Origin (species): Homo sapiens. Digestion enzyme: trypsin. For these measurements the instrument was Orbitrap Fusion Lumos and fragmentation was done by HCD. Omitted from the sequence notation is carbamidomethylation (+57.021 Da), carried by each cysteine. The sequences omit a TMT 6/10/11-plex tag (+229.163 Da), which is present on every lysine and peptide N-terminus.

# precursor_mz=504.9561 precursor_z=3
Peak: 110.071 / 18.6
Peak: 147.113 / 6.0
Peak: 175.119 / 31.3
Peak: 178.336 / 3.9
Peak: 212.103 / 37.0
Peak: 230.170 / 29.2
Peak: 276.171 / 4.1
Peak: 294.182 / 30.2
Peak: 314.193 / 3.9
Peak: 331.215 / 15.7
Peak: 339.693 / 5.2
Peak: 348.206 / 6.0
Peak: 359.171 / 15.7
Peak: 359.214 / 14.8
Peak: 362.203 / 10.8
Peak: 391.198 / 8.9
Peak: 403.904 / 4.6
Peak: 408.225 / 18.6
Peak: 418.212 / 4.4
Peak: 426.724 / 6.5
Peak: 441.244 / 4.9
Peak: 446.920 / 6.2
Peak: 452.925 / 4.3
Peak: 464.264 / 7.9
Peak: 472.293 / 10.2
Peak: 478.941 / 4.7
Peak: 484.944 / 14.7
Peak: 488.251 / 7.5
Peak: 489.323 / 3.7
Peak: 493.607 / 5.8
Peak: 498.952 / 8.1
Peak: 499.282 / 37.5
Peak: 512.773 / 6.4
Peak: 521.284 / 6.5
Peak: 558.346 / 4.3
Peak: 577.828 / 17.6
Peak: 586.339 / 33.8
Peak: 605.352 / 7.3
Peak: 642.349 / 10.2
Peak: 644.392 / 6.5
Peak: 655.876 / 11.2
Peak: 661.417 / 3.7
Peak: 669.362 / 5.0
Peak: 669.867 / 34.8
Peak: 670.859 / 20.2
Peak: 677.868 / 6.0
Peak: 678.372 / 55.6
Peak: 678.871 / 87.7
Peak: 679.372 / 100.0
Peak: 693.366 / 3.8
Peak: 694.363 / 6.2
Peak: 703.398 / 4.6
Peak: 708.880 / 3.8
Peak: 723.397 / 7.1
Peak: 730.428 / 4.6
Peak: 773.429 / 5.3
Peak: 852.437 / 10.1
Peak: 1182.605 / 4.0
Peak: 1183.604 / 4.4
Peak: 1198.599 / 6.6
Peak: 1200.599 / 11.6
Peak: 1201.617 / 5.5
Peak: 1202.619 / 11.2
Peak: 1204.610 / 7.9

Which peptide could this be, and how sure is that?
- ELNHEKER 0.99

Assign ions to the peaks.
mz,ion
110.071,imm. H
175.119,y1
230.170,intact tag
331.215,y3 2+
359.214,b1
362.203,b4 2+
418.212,b5-NH3 2+
426.724,b5 2+
464.264,y5 2+
472.293,b2
498.952,precursor-H2O 3+
499.282,precursor-NH3 3+
512.773,y6-NH3 2+
521.284,y6 2+
558.346,a3
577.828,y7 2+
586.339,b3
605.352,b6 2+
644.392,y3-NH3
661.417,y3
669.867,b7 2+
723.397,b4
773.429,y4-NH3
852.437,b5

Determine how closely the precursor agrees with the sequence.
The deviation from the calculated m/z of 504.9560 is +0.2 ppm.

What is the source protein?
Tax1-binding protein 1 (TAX1BP1, Q86VP1), residues 188 to 195.